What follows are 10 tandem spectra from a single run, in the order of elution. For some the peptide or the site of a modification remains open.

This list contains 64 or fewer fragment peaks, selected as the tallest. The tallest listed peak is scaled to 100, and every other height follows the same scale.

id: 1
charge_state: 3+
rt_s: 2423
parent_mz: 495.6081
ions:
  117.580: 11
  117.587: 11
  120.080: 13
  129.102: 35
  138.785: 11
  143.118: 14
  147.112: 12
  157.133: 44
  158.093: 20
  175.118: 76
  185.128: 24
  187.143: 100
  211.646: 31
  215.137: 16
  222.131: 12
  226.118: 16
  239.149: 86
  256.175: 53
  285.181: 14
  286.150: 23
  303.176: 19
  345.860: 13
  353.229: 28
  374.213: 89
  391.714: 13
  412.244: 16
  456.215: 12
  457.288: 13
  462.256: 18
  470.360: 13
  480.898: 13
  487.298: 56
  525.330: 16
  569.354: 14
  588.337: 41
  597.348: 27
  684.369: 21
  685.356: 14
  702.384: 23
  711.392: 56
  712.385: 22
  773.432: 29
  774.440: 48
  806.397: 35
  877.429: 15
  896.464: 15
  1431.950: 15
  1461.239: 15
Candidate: VRPPFNANTLAQR at M+1
Certainty: 99%
Fragment ions: 120.080 is b2-NH3++ | 157.133 is LA-CO internal | 158.093 is y1-NH3+ | 175.118 is y1+ | 185.128 is LA internal | 187.143 is TL-CO internal | 215.137 is TL internal | 239.149 is b2-NH3+ | 256.175 is b2+ | 286.150 is y2-NH3+ | 303.176 is y2+ | 353.229 is b3+ | 374.213 is y3+ | 391.714 is b7++ | 487.298 is y4+ | 569.354 is a5+ | 588.337 is y5+ | 597.348 is b5+ | 684.369 is y6-H2O+ | 685.356 is y6-NH3+ | 702.384 is y6+ | 711.392 is b6+ | 773.432 is y7+ | 774.440 is y7+ iso1 | 896.464 is b8+

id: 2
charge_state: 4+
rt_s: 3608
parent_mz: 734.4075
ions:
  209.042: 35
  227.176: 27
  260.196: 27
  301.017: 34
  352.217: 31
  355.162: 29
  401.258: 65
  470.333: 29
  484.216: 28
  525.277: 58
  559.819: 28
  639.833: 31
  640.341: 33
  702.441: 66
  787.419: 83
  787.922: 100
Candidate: VVLRPHVVFGGPTPPTPEQLKELHER at M+2
Certainty: 60%
Runners-up: other - 40%
Fragment ions: 355.162 is PEQ internal | 401.258 is b7++ | 525.277 is y13+++ | 702.441 is b6+ | 787.419 is y13++ | 787.922 is y13++ iso1

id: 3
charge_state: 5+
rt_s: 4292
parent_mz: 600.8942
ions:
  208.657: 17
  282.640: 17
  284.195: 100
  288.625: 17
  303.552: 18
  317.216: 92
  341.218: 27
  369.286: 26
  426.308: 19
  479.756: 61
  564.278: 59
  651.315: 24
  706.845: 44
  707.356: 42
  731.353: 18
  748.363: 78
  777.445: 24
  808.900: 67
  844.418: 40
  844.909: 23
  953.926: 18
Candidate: VGSLPILFGEHHESHAASAFYPSPYER at M+2
Certainty: 60%
Runners-up: other - 40%
Fragment ions: 282.640 is y4++ | 564.278 is y4+ | 651.315 is y5+ | 748.363 is y6+

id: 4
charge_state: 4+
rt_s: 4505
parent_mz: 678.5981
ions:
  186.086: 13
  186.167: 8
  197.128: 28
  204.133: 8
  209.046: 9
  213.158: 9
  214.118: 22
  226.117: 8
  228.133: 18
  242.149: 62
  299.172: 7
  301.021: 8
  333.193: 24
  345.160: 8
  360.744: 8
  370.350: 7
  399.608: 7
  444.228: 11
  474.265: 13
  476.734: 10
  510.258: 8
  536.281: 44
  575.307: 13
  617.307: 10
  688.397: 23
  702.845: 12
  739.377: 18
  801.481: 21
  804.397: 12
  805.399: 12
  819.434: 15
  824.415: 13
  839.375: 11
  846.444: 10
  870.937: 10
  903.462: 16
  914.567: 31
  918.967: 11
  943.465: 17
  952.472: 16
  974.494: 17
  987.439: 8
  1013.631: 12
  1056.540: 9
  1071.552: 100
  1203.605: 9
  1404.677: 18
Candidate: AAVLNASMGHIQITTMPAVARDEWK at M+1
Certainty: 90%
Fragment ions: 186.086 is NA internal | 213.158 is VL internal | 228.133 is LN internal | 242.149 is b3+ | 299.172 is LNA internal | 333.193 is y2+ | 444.228 is y3-H2O+ | 476.734 is b10++ | 536.281 is y9++ | 702.845 is y12++ | 804.397 is y6+ | 805.399 is y6+ iso1 | 903.462 is y7+ | 952.472 is b10+ | 974.494 is y8+ | 1071.552 is y9+ | 1404.677 is y12+

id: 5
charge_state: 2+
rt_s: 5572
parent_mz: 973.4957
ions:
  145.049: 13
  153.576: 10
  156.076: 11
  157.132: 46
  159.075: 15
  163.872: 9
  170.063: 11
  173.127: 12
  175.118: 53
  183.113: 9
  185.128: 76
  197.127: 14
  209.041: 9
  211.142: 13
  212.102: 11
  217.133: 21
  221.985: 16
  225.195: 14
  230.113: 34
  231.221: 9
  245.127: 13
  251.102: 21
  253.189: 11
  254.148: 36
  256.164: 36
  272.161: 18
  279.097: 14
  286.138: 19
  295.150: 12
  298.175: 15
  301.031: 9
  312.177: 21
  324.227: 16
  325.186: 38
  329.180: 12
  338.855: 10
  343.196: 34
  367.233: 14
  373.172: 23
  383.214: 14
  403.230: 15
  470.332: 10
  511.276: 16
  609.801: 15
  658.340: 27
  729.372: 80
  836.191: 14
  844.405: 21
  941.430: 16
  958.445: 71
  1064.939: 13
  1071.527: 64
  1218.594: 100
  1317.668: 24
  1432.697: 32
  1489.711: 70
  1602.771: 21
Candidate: ALASLGDVFINDAFGAAHR at M+1
Certainty: 99%
Fragment ions: 157.132 is a2+ | 159.075 is AS internal | 175.118 is y1+ | 185.128 is b2+ | 254.148 is LAS-H2O internal | 256.164 is b3+ | 272.161 is LAS internal | 286.138 is LGD internal | 295.150 is y2-NH3+ | 312.177 is y2+ | 325.186 is b4-H2O+ | 329.180 is ASLG internal | 343.196 is b4+ | 373.172 is SLGD internal | 383.214 is y3+ | 511.276 is y5+ | 609.801 is y11++ | 658.340 is y6+ | 729.372 is y7+ | 844.405 is y8+ | 941.430 is y9-NH3+ | 958.445 is y9+ | 1071.527 is y10+ | 1218.594 is y11+ | 1317.668 is y12+ | 1432.697 is y13+ | 1489.711 is y14+

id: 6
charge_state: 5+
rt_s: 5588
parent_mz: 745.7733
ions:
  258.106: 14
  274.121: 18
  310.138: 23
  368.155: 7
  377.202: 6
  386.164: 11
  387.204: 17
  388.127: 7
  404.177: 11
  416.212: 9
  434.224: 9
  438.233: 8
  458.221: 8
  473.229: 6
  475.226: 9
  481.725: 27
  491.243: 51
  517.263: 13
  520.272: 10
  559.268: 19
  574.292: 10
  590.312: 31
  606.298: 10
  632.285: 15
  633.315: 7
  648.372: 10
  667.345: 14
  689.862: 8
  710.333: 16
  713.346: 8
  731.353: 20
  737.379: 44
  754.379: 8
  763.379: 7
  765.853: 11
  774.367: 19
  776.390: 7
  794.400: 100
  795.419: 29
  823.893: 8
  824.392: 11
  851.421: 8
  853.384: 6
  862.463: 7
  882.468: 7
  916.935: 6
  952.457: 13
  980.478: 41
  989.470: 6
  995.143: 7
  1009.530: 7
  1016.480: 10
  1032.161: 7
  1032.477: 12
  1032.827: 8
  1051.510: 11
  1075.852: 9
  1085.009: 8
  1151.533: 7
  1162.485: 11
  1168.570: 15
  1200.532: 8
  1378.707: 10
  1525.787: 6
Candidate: ILC[+57.0215]LLQETLLKDDHGAAWVQGIEENRDGLC[+57.0215]TR at M+1
Certainty: 85%
Runners-up: other - 15%
Fragment ions: 387.204 is b3+ | 606.298 is y5+ | 710.333 is y12++ | 765.853 is y13-NH3++ | 774.367 is y13++ | 823.893 is y14++ | 824.392 is y14++ iso1 | 916.935 is y15++ | 952.457 is y16++ | 995.143 is y26+++ | 1016.480 is y18++ | 1085.009 is y19++

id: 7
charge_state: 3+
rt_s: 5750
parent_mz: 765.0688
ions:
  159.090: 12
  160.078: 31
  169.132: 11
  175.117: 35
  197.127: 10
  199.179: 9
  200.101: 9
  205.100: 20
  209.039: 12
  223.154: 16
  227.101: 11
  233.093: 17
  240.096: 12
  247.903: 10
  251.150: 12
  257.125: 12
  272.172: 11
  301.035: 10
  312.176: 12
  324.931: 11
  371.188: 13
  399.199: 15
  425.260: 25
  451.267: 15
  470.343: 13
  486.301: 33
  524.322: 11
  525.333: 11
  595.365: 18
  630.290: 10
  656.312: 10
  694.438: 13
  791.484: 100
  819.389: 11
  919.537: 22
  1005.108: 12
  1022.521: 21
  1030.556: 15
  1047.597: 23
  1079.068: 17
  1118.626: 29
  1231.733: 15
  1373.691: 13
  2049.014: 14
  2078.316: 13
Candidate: MTTDELEQLLAQQPVAVLHR at M+1
Certainty: 99%
Fragment ions: 169.132 is PV-CO internal | 175.117 is y1+ | 197.127 is PV internal | 200.101 is AQ internal | 205.100 is a2+ | 223.154 is LH-CO internal | 233.093 is b2+ | 251.150 is LH internal | 257.125 is QQ internal | 312.176 is y2+ | 371.188 is LEQ internal | 425.260 is y3+ | 524.322 is y4+ | 595.365 is y5+ | 694.438 is y6+ | 791.484 is y7+ | 919.537 is y8+ | 1030.556 is y18++ | 1047.597 is y9+ | 1118.626 is y10+ | 1231.733 is y11+

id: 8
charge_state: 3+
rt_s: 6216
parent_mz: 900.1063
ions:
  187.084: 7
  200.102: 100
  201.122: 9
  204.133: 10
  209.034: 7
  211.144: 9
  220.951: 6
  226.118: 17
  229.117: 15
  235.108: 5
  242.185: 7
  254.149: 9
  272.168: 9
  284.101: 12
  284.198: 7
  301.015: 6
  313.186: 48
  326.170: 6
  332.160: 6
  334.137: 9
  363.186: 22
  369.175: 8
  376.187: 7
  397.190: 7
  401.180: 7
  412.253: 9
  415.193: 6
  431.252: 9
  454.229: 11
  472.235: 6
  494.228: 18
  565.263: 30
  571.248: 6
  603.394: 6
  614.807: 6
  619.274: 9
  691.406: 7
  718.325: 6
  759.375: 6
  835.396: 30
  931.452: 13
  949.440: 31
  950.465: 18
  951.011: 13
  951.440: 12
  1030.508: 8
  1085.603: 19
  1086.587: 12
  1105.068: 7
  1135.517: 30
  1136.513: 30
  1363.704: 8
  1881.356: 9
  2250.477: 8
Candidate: AQIVSYDATVLDWVWNGNVAMSEK at M+2
Certainty: 90%
Fragment ions: 200.102 is b2+ | 201.122 is TV internal | 229.117 is LD internal | 313.186 is b3+ | 363.186 is y3+ | 401.180 is DWV internal | 412.253 is b4+ | 415.193 is LDW internal | 472.235 is WVW internal | 494.228 is y4+ | 565.263 is y5+ | 835.396 is y8+ | 931.452 is b9-H2O+ | 949.440 is y9+ | 1030.508 is b10-H2O+ | 1135.517 is y10+ | 1136.513 is y10+ iso1

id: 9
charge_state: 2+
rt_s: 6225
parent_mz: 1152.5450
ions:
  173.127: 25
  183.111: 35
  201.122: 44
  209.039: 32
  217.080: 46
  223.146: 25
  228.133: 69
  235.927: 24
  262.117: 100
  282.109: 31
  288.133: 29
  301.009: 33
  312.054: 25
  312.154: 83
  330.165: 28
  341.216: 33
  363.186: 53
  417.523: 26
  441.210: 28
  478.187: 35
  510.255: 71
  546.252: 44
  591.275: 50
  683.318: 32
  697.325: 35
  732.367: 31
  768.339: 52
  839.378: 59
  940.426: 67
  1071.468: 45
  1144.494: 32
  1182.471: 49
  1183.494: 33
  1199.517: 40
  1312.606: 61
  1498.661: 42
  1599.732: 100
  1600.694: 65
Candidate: LSEFNITWLQMTAEEFSEK at M+1
Certainty: 99%
Fragment ions: 173.127 is a2+ | 183.111 is b2-H2O+ | 201.122 is b2+ | 217.080 is SE internal | 228.133 is NI internal | 262.117 is FN internal | 288.133 is TW internal | 312.154 is b3-H2O+ | 330.165 is b3+ | 363.186 is y3+ | 510.255 is y4+ | 591.275 is b5+ | 768.339 is y6+ | 839.378 is y7+ | 940.426 is y8+ | 1071.468 is y9+ | 1199.517 is y10+ | 1312.606 is y11+ | 1599.732 is y13+

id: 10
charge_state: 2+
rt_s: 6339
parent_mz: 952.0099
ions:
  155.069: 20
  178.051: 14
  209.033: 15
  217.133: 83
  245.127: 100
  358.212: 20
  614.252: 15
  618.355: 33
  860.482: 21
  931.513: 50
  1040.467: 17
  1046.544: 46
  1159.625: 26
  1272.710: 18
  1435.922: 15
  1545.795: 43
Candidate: PFLGSELLDALEGTLTAR
Certainty: 90%
Fragment ions: 217.133 is a2+ | 245.127 is b2+ | 358.212 is b3+ | 618.355 is y6+ | 860.482 is y8+ | 931.513 is y9+ | 1046.544 is y10+ | 1159.625 is y11+ | 1272.710 is y12+ | 1545.795 is y15+

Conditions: Source species: Nitrospira moscoviensis. Sample conditions: run type: fraction series; strain: M-1; genome: NZ_CP011801.1; material: cells; medium: NOB mineral salts medium with nitrite; setting: membrane bioreactor, steady state; extract: soluble protein fraction, high pH reversed-phase fractionated; fraction: high pH fraction 7. Protein cleavage by trypsin. These spectra were measured on Q Exactive.